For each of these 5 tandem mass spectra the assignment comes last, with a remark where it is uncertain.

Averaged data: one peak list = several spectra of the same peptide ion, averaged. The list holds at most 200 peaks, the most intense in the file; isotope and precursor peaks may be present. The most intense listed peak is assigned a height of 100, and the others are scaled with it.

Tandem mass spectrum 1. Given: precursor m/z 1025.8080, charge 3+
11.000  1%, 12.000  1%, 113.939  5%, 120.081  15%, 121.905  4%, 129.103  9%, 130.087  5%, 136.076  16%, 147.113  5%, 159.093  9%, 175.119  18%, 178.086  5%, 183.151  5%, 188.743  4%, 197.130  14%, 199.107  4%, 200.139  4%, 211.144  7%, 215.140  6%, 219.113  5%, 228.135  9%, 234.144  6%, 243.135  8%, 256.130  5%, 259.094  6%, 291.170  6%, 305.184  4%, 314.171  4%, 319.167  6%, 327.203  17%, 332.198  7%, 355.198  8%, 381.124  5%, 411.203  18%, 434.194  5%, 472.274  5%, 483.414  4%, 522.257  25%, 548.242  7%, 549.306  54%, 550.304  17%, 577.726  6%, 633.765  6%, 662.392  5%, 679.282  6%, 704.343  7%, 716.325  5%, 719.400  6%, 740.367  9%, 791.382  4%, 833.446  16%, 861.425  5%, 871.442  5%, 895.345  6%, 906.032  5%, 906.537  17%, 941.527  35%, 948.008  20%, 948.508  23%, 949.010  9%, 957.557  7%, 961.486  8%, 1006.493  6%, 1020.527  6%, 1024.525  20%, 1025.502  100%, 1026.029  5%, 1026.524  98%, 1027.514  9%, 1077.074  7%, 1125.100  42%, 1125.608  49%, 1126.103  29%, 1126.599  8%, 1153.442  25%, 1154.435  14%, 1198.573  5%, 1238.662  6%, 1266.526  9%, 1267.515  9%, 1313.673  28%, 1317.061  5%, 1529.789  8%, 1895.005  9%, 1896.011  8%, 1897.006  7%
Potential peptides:
  C[+57.0215]GYASGWQGWIQLEN[+0.9840]FSAWNGLPFASK - 50%
  C[+57.0215]GYASGWQGWIQLENFSAWN[+0.9840]GLPFASK - 40%
Explained peaks (top candidate): [(120.08, "immonium F"), (129.10, "y1-H2O"), (130.09, "y1-NH3"), (136.08, "immonium Y"), (147.11, "y1"), (159.09, "immonium W"), (234.14, "y2"), (305.18, "y3"), (381.12, "b3"), (549.31, "y5"), (550.30, "y5 M+1"), (662.39, "y6"), (719.40, "y7"), (833.45, "y8"), (1153.44, "b10"), (1154.44, "b10 M+1"), (1266.53, "b11"), (1267.52, "b11 M+1")]

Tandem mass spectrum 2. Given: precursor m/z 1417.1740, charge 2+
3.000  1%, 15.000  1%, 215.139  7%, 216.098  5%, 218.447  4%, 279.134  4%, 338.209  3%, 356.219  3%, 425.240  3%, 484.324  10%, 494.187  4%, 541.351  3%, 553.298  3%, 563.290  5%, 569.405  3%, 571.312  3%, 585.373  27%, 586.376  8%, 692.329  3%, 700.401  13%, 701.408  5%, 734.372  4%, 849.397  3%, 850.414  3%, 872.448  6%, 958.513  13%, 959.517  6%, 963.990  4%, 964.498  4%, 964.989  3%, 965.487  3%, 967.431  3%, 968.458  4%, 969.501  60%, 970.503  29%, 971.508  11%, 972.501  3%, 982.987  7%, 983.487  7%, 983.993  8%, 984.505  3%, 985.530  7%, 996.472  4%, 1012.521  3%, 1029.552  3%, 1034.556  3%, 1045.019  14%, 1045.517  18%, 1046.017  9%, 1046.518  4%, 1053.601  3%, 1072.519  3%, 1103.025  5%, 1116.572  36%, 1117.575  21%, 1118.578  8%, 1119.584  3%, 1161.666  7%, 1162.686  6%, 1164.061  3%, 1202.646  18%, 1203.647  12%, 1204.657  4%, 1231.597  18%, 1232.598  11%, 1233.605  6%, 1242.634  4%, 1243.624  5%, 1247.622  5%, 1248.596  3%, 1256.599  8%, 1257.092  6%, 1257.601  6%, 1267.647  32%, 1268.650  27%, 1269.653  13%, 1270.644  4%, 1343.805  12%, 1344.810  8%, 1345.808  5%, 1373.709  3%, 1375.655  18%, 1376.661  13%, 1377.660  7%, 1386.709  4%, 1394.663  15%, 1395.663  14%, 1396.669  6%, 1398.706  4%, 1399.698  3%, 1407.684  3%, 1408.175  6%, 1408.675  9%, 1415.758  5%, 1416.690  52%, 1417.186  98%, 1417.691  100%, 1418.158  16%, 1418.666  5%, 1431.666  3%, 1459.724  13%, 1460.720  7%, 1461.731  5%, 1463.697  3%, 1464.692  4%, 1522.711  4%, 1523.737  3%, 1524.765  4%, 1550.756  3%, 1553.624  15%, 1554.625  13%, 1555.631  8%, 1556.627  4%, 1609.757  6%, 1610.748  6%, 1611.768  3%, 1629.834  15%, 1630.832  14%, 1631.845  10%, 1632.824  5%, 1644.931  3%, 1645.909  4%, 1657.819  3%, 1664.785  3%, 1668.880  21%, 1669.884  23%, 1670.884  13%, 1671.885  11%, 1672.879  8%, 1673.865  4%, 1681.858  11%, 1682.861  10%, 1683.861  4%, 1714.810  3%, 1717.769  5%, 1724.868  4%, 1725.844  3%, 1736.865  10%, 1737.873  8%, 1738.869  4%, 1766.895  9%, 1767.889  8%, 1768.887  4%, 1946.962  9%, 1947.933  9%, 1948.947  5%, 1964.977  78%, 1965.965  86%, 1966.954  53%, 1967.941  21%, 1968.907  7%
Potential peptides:
  AVIESEN[+0.9840]SAERDQLLEN[+0.9840]LQEGMEVK - 40%
  AVIESEN[+0.9840]SAERDQ[+0.9840]LLENLQEGMEVK - 15%
Explained peaks (top candidate): [(563.29, "y5"), (692.33, "y6"), (1103.03, "y19^2"), (1386.71, "y12-NH3"), (1408.18, "p-H2O^2"), (1408.68, "p-H2O^2 M+1"), (1417.19, "p^2"), (1417.69, "p^2 M+1")]

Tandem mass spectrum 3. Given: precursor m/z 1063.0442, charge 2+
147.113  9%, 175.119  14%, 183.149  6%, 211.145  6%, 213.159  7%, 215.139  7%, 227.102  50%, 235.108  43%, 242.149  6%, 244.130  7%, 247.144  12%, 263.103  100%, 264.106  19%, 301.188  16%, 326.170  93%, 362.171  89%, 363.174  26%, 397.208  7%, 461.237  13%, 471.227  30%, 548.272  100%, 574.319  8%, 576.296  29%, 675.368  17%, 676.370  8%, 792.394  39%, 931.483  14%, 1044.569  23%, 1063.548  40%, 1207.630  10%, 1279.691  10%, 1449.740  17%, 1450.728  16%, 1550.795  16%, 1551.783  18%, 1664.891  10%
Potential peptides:
  DFVVLTGN[+0.9840]AYLQQVDSNIK - 99%
Explained peaks: [(147.11, "y1"), (213.16, "int. VL"), (215.14, "int. LT"), (235.11, "a2"), (242.15, "int. LQ"), (247.14, "int. FV"), (263.10, "b2"), (264.11, "b2 M+1"), (362.17, "b3"), (363.17, "b3 M+1"), (461.24, "b4"), (574.32, "b5"), (576.30, "y5"), (675.37, "b6"), (676.37, "b6 M+1"), (931.48, "y8"), (1044.57, "y9"), (1207.63, "y10"), (1551.78, "y14")]

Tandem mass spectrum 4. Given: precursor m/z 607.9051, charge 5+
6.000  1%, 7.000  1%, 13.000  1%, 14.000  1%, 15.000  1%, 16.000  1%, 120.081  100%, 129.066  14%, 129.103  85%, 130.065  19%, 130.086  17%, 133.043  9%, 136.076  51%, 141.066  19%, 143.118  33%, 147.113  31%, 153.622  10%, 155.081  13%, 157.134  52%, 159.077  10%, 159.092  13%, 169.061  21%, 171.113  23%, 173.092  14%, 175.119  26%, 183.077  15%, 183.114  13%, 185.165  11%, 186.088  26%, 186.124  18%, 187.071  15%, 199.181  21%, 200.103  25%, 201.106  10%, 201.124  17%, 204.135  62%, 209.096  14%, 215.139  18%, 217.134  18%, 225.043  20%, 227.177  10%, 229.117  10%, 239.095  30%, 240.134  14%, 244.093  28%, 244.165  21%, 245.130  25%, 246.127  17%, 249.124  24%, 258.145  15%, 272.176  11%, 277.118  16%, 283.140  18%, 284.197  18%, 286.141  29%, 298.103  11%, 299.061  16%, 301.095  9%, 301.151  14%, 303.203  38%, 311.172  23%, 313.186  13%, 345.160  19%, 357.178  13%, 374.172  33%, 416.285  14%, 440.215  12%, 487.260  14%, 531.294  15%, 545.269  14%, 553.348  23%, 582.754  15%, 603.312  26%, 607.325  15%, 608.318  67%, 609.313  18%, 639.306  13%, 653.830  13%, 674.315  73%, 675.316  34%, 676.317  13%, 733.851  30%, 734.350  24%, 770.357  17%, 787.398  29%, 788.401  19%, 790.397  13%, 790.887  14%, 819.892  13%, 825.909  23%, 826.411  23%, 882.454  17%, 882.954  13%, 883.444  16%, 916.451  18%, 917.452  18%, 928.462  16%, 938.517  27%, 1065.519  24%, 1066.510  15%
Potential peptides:
  DGKPFELEADGLLAIC[+57.0215]IQHEMDHLVGK - 99%
Explained peaks: [(120.08, "immonium F"), (129.10, "y1-H2O"), (130.09, "y1-NH3"), (133.04, "immonium C(cam)"), (147.11, "y1"), (186.12, "y2-H2O"), (204.14, "y2"), (244.09, "int. ADG"), (283.14, "b3-H2O"), (284.20, "int. GLL"), (286.14, "int. DGL"), (301.15, "b3"), (303.20, "y3"), (345.16, "int. AIC[+57.0215]"), (357.18, "int. ADGL"), (374.17, "int. PFE"), (416.29, "y4"), (487.26, "int. PFEL"), (545.27, "b5"), (553.35, "y5"), (653.83, "y11^2"), (674.32, "b6"), (675.32, "b6 M+1"), (676.32, "b6 M+2"), (733.85, "y12^2"), (734.35, "y12^2 M+1"), (787.40, "b7"), (788.40, "b7 M+1"), (790.40, "y13^2"), (790.89, "y13^2 M+1"), (825.91, "y14^2"), (826.41, "y14^2 M+1"), (882.45, "y15^2"), (882.95, "y15^2 M+1"), (883.44, "y15^2 M+2"), (916.45, "b8"), (917.45, "b8 M+1"), (928.46, "y8"), (1065.52, "y9"), (1066.51, "y9 M+1")]

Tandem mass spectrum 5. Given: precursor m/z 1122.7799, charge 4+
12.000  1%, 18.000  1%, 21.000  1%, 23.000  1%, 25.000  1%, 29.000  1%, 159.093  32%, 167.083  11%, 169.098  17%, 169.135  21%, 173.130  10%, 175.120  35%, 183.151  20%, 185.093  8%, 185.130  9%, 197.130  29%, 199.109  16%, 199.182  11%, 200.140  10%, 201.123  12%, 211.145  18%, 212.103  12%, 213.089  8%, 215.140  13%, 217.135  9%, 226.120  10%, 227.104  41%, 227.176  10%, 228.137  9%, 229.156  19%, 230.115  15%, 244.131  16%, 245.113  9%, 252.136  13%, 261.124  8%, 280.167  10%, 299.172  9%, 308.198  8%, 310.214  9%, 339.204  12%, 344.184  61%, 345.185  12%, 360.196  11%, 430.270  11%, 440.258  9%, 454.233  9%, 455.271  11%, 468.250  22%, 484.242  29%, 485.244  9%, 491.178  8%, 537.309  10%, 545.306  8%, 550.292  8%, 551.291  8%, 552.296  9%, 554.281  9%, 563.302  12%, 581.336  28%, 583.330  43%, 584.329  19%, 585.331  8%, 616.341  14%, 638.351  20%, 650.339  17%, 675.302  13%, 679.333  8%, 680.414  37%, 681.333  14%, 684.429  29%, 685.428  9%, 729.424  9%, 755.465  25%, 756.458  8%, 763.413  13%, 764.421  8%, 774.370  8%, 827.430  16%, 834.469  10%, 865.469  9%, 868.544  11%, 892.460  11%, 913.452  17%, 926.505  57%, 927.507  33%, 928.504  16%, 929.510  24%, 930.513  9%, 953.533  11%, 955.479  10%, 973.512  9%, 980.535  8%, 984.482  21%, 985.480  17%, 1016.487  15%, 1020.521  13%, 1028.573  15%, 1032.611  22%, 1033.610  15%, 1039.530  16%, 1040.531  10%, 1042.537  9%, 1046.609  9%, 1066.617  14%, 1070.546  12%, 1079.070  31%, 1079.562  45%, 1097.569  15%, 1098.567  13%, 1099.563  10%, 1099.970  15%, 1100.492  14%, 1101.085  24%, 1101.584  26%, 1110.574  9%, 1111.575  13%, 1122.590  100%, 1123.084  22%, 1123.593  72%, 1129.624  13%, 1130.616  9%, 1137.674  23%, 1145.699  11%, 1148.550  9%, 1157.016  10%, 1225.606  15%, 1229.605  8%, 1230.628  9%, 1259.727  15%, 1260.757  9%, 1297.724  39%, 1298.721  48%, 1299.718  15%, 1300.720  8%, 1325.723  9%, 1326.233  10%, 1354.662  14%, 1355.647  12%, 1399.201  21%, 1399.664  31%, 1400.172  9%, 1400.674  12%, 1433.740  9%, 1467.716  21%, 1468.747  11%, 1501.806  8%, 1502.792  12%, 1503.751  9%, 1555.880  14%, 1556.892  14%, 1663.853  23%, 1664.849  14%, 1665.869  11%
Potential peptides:
  APDYDDWSTPSELGHAGLN[+0.9840]GDILVWNPVLEDAFELSSMGIR - 75%
  APDYDDWSTPSELGHAGLNGDILVWN[+0.9840]PVLEDAFELSSMGIR - 15%
Explained peaks (top candidate): [(159.09, "immonium W"), (169.10, "b2"), (175.12, "y1"), (545.31, "y5-H2O"), (563.30, "y5"), (650.34, "y6"), (763.41, "y7"), (764.42, "y7 M+1"), (892.46, "y8"), (973.51, "y17-H2O^2"), (1039.53, "y9"), (1040.53, "y9 M+1"), (1079.56, "y19-H2O^2"), (1100.49, "b21^2"), (1110.57, "y10"), (1157.02, "b22^2"), (1225.61, "y11"), (1354.66, "y12"), (1355.65, "y12 M+1"), (1467.72, "y13"), (1468.75, "y27-H2O^2"), (1663.85, "y15"), (1664.85, "y15 M+1"), (1665.87, "y15 M+2")]

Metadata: The sample is from Escherichia coli. Ion dissociation was performed by HCD.